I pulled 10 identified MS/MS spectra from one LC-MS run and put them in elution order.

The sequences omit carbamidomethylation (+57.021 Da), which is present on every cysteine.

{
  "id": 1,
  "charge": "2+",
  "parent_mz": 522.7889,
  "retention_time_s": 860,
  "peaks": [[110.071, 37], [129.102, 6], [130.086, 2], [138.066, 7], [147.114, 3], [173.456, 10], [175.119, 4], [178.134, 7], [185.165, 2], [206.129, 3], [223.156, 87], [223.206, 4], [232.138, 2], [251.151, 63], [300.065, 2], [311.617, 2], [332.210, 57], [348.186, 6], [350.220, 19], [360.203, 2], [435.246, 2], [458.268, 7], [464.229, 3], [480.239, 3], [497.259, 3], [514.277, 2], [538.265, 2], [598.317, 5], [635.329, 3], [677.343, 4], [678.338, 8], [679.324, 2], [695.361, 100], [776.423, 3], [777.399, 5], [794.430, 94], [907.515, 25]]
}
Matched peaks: 110.071 = immonium H, 175.119 = y1, 223.156 = a2, 232.138 = y2, 251.151 = b2, 332.210 = b3-H2O, 348.186 = y6^2, 350.220 = b3, 360.203 = y3, 464.229 = PTHQ internal, 480.239 = y4-NH3, 497.259 = y4, 514.277 = p-NH3^2, 677.343 = y6-H2O, 678.338 = y6-NH3, 695.361 = y6, 776.423 = y7-H2O, 777.399 = y7-NH3, 794.430 = y7, 907.515 = y8
Peptide call: HIVPTHQGR (99%)

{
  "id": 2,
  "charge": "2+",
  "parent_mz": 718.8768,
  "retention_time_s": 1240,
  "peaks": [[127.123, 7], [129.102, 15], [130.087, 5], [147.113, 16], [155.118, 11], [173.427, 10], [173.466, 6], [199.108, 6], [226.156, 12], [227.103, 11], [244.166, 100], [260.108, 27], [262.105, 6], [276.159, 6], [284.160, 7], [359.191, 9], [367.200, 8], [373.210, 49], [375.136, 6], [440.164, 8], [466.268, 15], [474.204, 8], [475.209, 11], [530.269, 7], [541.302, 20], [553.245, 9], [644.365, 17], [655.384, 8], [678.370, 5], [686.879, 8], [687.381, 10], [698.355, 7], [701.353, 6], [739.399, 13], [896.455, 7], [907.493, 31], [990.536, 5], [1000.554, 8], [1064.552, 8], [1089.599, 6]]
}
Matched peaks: 129.102 = y1-H2O, 130.087 = y1-NH3, 147.113 = y1, 276.159 = y2, 367.200 = PAPT internal, 373.210 = y3, 530.269 = b4, 541.302 = y5, 698.355 = b6, 739.399 = y7, 896.455 = b8, 907.493 = y9, 1064.552 = b10
Peptide call: [Acetyl]-KEVMPAPTPAPEK (98%)

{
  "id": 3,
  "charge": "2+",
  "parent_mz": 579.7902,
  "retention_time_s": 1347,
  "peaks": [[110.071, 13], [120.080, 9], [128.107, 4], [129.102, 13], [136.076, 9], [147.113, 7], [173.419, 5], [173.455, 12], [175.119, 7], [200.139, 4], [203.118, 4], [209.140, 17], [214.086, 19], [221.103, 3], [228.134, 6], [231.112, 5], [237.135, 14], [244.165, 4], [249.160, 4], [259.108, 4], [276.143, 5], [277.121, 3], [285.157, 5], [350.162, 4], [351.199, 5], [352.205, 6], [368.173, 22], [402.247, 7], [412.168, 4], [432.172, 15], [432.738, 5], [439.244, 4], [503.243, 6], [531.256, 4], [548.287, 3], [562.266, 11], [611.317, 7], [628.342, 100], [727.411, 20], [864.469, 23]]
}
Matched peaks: 110.071 = immonium H, 120.080 = immonium F, 175.119 = y1, 200.139 = LN-CO internal, 209.140 = HV-CO internal, 228.134 = LN internal, 231.112 = b2-CH4SO, 237.135 = HV internal, 368.173 = b3-CH4SO, 402.247 = y3, 432.172 = b3, 432.738 = y7^2, 611.317 = y5-NH3, 628.342 = y5, 727.411 = y6, 864.469 = y7
Peptide call: FM[Oxidation]HVPELNR (99%)

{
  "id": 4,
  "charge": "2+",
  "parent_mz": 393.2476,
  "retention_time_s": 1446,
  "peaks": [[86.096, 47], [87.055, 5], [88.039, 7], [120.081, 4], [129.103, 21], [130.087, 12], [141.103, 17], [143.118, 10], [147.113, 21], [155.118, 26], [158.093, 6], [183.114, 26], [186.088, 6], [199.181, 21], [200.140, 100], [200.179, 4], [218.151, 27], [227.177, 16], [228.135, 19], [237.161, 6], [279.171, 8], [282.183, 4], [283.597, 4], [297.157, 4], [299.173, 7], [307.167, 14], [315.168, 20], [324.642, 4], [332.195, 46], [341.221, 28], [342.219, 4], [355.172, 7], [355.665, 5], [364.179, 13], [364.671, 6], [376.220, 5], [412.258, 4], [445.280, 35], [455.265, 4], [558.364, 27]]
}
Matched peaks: 86.096 = immonium L/I, 87.055 = a1, 129.103 = y1-H2O, 130.087 = y1-NH3, 147.113 = y1, 158.093 = NA-CO internal, 186.088 = NA internal, 199.181 = IL-CO internal, 200.140 = a2, 218.151 = y2, 227.177 = IL internal, 228.135 = b2, 299.173 = INA internal, 315.168 = y3-NH3, 332.195 = y3, 341.221 = b3, 412.258 = LINA internal, 445.280 = y4, 558.364 = y5
Peptide call: NILINAK (95%)

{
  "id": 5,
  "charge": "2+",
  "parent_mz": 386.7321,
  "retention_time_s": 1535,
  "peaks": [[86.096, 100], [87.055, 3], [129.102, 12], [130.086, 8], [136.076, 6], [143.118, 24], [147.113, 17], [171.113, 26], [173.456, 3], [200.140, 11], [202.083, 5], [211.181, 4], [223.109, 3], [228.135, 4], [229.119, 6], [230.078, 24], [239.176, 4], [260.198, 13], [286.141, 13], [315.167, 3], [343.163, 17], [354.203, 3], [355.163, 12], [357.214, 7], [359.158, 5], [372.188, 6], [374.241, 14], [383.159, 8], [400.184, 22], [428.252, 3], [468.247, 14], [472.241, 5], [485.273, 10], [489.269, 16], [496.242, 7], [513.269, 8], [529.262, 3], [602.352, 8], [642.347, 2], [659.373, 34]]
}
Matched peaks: 86.096 = immonium L/I, 87.055 = immonium N, 129.102 = y1-H2O, 130.086 = y1-NH3, 143.118 = a2, 147.113 = y1, 171.113 = b2, 200.140 = NI-CO internal, 202.083 = DN-CO internal, 228.135 = NI internal, 229.119 = LD internal, 230.078 = DN internal, 260.198 = y2, 286.141 = GLD internal, 343.163 = LDN internal, 357.214 = y3-NH3, 374.241 = y3, 400.184 = GLDN internal, 472.241 = y4-NH3, 485.273 = a5, 489.269 = y4, 496.242 = b5-NH3, 513.269 = b5, 602.352 = y5, 642.347 = y6-NH3, 659.373 = y6
Peptide call: LGLDNIK (99%)

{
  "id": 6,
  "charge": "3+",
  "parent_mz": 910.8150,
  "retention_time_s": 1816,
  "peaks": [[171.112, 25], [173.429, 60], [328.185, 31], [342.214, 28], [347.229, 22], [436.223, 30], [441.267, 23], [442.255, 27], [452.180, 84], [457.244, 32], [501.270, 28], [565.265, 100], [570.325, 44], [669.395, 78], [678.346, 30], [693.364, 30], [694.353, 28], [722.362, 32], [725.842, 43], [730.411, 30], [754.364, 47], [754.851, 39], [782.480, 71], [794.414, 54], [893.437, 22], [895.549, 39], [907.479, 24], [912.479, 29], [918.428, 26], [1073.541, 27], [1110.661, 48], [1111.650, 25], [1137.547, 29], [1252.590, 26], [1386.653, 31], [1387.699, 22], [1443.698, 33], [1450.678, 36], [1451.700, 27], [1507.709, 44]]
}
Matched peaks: 171.112 = GL internal, 328.185 = VDL internal, 342.214 = b3, 436.223 = y4, 457.244 = b4, 501.270 = y5-CH4SO, 565.265 = y5, 570.325 = b5, 669.395 = b6, 693.364 = y6, 725.842 = y13^2, 730.411 = y7-CH4SO, 754.364 = y14^2, 782.480 = b7, 794.414 = y7, 895.549 = b8, 907.479 = y8, 912.479 = b18^2, 918.428 = y18^2, 1110.661 = b11, 1137.547 = y10, 1252.590 = y11, 1443.698 = y14-CH4SO, 1450.678 = y13, 1507.709 = y14
Peptide call: KNVDLVILTGGLGPTDDDITKEAM[Oxidation]AK (99%)

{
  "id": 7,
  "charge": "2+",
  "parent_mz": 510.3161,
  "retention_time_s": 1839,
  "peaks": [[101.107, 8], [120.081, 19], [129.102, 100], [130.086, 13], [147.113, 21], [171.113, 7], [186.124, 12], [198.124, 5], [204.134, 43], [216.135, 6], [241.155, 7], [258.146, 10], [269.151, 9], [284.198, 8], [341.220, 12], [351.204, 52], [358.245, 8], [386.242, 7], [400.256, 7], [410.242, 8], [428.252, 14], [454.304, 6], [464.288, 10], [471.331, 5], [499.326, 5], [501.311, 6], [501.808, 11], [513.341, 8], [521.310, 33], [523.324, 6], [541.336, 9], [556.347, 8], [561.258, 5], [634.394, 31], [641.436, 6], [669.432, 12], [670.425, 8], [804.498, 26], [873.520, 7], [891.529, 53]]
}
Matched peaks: 101.107 = a1, 120.081 = immonium F, 129.102 = y1-H2O, 130.086 = y1-NH3, 147.113 = y1, 171.113 = GI internal, 186.124 = y2-H2O, 198.124 = b2-H2O, 204.134 = y2, 216.135 = b2, 258.146 = SGI internal, 284.198 = GIL internal, 341.220 = GILG internal, 351.204 = y3, 358.245 = a4, 386.242 = b4, 464.288 = y4, 471.331 = a5, 499.326 = b5, 501.311 = p-H2O^2, 501.808 = p-NH3^2, 521.310 = y5, 556.347 = b6, 634.394 = y6, 641.436 = a7, 669.432 = b7, 804.498 = y8, 873.520 = b9, 891.529 = y9
Peptide call: KSGILGLFGK (99%)

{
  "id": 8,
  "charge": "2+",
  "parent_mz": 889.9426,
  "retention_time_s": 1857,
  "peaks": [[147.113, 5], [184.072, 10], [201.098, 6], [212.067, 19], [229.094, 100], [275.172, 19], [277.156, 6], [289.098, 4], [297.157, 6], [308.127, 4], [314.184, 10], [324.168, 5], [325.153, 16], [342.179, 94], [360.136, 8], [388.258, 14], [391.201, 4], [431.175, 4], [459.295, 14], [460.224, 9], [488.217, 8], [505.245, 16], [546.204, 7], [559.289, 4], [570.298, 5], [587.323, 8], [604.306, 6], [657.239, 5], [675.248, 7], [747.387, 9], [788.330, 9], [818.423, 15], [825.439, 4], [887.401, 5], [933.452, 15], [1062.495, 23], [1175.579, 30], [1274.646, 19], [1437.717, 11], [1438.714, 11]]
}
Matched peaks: 147.113 = y1, 201.098 = a2, 212.067 = b2-NH3, 229.094 = b2, 275.172 = y3, 277.156 = LY internal, 289.098 = CQ internal, 314.184 = a3, 324.168 = b3-H2O, 325.153 = b3-NH3, 342.179 = b3, 360.136 = ACQ internal, 388.258 = y4, 391.201 = NLY internal, 431.175 = ACQA internal, 459.295 = y5, 488.217 = b4-NH3, 505.245 = b4, 604.306 = b5, 747.387 = y7, 818.423 = y8, 933.452 = y9, 1062.495 = y10, 1175.579 = y11, 1274.646 = y12, 1437.717 = y13, 1438.714 = y13 iso1
Peptide call: NNLYVIEDACQAIGAK (99%)

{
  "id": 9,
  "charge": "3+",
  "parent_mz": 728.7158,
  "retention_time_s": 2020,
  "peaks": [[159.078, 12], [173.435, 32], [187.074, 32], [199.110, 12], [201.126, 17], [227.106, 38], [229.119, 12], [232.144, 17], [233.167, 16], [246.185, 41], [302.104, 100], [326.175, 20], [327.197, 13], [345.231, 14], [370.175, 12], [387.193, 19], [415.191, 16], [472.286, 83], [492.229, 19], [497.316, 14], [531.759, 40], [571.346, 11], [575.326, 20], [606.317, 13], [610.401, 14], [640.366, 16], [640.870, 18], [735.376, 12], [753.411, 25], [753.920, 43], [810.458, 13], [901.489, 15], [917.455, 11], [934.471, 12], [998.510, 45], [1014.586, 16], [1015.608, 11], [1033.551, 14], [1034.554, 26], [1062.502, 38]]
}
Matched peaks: 232.144 = y2, 345.231 = y3, 497.316 = b5, 531.759 = y9^2, 575.326 = y5, 610.401 = b6, 998.510 = y9-CH4SO, 1062.502 = y9
Peptide call: LGLNVLLVNGEPDQM[Oxidation]TEIGR (90%)

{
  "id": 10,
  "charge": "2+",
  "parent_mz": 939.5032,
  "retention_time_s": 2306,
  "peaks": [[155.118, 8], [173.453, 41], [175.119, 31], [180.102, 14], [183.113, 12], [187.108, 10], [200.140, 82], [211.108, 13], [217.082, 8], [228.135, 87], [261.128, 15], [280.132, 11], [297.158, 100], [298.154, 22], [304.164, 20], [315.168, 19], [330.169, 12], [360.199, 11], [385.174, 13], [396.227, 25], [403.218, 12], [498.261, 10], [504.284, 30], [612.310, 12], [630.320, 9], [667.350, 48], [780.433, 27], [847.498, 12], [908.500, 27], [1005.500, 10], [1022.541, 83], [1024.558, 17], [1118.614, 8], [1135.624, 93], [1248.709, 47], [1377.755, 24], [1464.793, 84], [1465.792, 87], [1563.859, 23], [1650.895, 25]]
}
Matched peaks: 175.119 = y1, 187.108 = SV internal, 200.140 = a2, 211.108 = b2-NH3, 228.135 = b2, 297.158 = b3-H2O, 304.164 = y2, 315.168 = b3, 330.169 = SEI internal, 396.227 = b4-H2O, 504.284 = y4, 612.310 = b6-H2O, 630.320 = b6, 667.350 = y5, 780.433 = y6, 908.500 = y7, 1005.500 = y8-NH3, 1022.541 = y8, 1118.614 = y9-NH3, 1135.624 = y9, 1248.709 = y10, 1377.755 = y11, 1464.793 = y12, 1465.792 = y12 iso1, 1563.859 = y13, 1650.895 = y14
Peptide call: NLSVSEILNQIYTVER (99%)

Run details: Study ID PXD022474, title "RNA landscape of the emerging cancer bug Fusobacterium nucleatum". The biological material was derived from Fusobacterium nucleatum subsp. nucleatum ATCC 23726. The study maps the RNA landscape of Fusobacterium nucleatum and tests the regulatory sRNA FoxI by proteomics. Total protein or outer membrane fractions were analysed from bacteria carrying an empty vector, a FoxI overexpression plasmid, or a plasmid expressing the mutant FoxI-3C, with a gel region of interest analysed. Sample details: strain: ATCC 23726. Digest: trypsin. Which instrument and fragmentation? Orbitrap Fusion and HCD.